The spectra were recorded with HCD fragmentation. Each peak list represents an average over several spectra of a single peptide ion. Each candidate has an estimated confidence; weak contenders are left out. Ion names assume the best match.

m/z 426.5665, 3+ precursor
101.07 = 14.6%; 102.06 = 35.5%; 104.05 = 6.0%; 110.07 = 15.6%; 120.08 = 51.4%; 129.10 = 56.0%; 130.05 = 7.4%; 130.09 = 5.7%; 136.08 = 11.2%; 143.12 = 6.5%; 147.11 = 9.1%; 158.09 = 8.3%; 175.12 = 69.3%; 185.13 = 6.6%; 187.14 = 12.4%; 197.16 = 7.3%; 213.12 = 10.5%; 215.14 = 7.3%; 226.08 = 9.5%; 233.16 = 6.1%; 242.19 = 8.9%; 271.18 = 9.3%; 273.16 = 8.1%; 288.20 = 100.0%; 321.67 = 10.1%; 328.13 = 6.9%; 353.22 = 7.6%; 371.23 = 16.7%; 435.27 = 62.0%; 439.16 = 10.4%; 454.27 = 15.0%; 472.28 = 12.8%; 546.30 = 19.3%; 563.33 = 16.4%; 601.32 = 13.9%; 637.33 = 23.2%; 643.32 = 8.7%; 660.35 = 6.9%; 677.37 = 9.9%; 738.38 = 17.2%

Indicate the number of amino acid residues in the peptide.
Residues: 10.

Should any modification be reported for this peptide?
Negative.

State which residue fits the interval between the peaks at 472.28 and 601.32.
A residue mass of 129.04, that of glutamate (E), matches the observed gap of 129.04.

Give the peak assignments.
y(1) +R = 175.12 | y(2) +L = 288.20 | y(3) +F = 435.27 | y(4) +Q = 563.33 | y(5) +N = 677.37 | b(2) +KI = 242.19 | b(3) +E = 371.23 | b(4) +T = 472.28 | b(5) +E = 601.32 | y(1)-NH3 = 158.09 | y(2)-NH3 = 271.18 | y(4)-NH3 = 546.30 | y(5)-NH3 = 660.35 | b(3)-H2O = 353.22 | b(4)-H2O = 454.27 | Imm-Q = 101.07 | Imm-E = 102.06 | Imm-F = 120.08

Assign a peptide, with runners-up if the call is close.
{"KIETENQFLR": "99%"}

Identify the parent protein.
Homoserine O-succinyltransferase (metAS, P07623), residues 47 to 56.

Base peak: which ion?
The peak at m/z 288.20 is assigned to y(2), which represents the last 2 residues (LR), charge 1+.